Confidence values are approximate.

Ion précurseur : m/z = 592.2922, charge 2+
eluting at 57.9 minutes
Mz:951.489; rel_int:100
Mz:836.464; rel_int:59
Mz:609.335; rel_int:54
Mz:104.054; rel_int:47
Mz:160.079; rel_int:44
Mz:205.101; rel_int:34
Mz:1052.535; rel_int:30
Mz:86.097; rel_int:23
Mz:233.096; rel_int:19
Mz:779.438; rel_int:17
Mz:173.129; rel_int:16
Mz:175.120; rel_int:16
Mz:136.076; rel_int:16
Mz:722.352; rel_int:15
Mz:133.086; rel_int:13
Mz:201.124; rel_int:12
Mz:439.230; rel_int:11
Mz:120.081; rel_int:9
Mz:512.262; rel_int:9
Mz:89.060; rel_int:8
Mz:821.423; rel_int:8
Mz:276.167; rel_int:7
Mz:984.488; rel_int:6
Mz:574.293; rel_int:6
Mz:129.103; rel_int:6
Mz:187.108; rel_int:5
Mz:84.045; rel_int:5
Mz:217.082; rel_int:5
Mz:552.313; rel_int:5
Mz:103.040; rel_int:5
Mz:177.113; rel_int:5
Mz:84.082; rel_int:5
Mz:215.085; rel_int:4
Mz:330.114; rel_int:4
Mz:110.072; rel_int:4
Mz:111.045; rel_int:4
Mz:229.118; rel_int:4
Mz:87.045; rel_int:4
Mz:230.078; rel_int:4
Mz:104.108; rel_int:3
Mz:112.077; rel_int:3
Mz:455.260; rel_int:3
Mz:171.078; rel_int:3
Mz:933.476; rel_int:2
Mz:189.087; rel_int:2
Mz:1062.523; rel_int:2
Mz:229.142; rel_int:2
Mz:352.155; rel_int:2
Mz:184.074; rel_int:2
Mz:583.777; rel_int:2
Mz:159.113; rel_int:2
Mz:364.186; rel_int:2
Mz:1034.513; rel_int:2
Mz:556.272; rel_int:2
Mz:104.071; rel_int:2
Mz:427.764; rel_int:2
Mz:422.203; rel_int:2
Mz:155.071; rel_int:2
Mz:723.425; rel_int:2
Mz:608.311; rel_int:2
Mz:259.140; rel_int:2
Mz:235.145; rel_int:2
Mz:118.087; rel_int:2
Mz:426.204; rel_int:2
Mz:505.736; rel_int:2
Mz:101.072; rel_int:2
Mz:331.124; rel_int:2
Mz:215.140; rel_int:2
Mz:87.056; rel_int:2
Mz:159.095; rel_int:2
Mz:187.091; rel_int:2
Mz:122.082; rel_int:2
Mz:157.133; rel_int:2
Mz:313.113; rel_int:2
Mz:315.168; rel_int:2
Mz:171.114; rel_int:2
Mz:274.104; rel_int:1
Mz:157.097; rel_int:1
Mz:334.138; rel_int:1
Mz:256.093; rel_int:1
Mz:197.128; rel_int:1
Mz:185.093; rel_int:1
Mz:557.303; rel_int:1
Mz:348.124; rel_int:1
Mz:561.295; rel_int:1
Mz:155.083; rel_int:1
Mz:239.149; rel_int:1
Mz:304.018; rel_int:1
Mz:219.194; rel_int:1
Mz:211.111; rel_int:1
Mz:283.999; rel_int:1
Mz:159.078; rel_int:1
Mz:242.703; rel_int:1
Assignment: MTDGGLGLYTR
Match confidence: confident
Modified residues: none | Elemental formula: C50H82N14O17S | Share of listed intensity explained: 64% | Source protein: Neuron navigator 2 (NAV2, Q8IVL1) | Residues: 907-917 | Organism: Homo sapiens | Precursor neutral mass: 1182.570 Da | Order not fixed by the main ion series: G5-L6
Labelled peaks:
951.489	y9
836.464	y8
609.335	y5
104.054	M immonium
205.101	a2
1052.535	y10
86.097	L/I immonium
233.096	b2
779.438	y7
175.120	y1
136.076	Y immonium
439.230	y3
276.167	y2
217.082	internal TD
552.313	y4
215.085	b2-H2O
330.114	b3-H2O
230.078	internal DGG
933.476	y9-H2O
189.087	internal TD-CO
583.777	precursor-NH3(2+)
422.203	y3-NH3
259.140	y2-NH3
331.124	internal TDGG
171.114	internal GL
274.104	internal TDG
256.093	internal TDG-H2O
348.124	b3

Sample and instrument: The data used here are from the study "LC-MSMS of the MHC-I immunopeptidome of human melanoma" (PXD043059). This sample is of Homo sapiens origin. Sample details: extract: MHC class I immunoprecipitated peptides. The experiment did not involve protease digestion of the sample. Spectra were acquired on orbitrap.